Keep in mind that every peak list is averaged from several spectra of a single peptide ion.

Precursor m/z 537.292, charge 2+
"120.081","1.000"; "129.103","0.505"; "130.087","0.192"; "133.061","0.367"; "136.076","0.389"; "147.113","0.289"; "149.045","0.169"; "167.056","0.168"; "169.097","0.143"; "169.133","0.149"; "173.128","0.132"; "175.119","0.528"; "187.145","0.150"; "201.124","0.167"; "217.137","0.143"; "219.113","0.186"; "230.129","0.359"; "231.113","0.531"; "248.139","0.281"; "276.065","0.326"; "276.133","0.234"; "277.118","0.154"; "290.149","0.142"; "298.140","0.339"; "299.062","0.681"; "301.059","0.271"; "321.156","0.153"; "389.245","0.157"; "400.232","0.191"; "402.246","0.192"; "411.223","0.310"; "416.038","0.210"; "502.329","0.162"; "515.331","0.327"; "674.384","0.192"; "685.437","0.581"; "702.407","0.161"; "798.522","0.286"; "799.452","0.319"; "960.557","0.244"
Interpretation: DC(+57.02)LGIIGVAR (99%)
Mods: carbamidomethylation on C2; Theoretical neutral mass: 1072.5699 Da; Explained intensity: 20%; Backbone bonds with an ion: 5 of 9; Protein: Phenylalanine--tRNA ligase beta subunit (pheT, P07395); Location: 168-177; Species: Escherichia coli; Order not fixed by the main ion series: D1-C2, G4-I5, G7-A9
Matched peaks: 175.119 y1, 276.065 b2, 402.246 y4, 515.331 y5, 685.437 y7, 798.522 y8

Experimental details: The sample derives from Escherichia coli. Which fragmentation method? HCD.